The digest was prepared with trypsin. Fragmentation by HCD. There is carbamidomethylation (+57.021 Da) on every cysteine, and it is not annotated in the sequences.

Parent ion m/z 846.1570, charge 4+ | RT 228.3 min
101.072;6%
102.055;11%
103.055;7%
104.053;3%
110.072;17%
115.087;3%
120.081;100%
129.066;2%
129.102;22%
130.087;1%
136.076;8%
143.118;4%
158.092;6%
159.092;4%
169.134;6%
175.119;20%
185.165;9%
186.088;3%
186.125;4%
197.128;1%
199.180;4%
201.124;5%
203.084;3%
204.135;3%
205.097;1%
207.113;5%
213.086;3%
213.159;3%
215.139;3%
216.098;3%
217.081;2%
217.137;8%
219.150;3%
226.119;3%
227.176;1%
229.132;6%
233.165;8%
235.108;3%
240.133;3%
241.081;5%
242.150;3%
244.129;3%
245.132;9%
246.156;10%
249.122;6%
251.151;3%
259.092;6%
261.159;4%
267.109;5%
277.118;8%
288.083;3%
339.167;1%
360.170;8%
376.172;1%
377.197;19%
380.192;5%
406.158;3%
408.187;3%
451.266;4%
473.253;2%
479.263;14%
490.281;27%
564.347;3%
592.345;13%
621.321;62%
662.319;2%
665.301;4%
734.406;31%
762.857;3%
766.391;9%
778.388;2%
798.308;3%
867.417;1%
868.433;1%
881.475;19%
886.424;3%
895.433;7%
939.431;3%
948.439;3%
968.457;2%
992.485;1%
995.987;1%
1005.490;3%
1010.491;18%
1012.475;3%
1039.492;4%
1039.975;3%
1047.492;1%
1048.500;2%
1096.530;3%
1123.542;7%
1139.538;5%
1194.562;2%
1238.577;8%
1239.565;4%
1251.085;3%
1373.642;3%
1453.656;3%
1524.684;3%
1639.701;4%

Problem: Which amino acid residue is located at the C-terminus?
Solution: Arginine [R].

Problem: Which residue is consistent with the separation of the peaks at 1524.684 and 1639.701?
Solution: The residue mass of aspartate (D) is 115.027, which matches the gap of 115.017.

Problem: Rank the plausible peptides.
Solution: (+43.01)-VIEHIMEDLDTNADKQLSFEEFIMLMAR [firm, 99%]

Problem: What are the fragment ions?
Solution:
imm F: 120.081
y(5): 621.321
y(6): 734.406
y(4): 490.281
y(1): 175.119
y(3): 377.197
y(7): 881.475
imm H: 110.072
imm E: 102.055
y(2): 246.156
b(6): 766.391
IM internal: 245.132
FE internal: 277.118
IM-CO internal: 217.137
b(10): 1238.577
y(3)-NH3: 360.170
FI-CO internal: 233.165
b(7): 895.433
b(9): 1123.542
y(2)-NH3: 229.132
EE internal: 259.092
FE-CO internal: 249.122
imm Q: 101.072
y(1)-NH3: 158.092
EH internal: 267.109
SF-CO internal: 207.113
LS internal: 201.124
IEH internal: 380.192
EE-H2O internal: 241.081
b(18)-H2O^2: 1039.492
b(14): 1639.701
FI internal: 261.159
b(21)^2: 1251.085
b(16)^2: 948.439
SF internal: 235.108
imm M: 104.053
QL internal: 242.150
NA internal: 186.088
b(13): 1524.684
b(18)-NH3^2: 1039.975
HI internal: 251.151
MA internal: 203.084
y(11): 1373.642
a(1): 115.087
FEE internal: 406.158
b(16)-H2O^2: 939.431
b(13)^2: 762.857
TN internal: 216.098
b(12): 1453.656
DK internal: 244.129
DT internal: 217.081
y(4)-NH3: 473.253
b(18)^2: 1048.500
MLM internal: 376.172
b(17)-H2O^2: 995.987

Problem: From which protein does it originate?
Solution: Protein S100-A9 (S100A9, P06702), residues 58 to 85.

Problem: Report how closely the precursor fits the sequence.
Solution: The theoretical m/z is 846.1595, which gives an error of -3.0 ppm.

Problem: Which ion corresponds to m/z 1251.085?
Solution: m/z 1251.085 corresponds to b(21)^2, i.e. the first 21 residues (VIEHIMEDLDTNADKQLSFEE), charge 2+.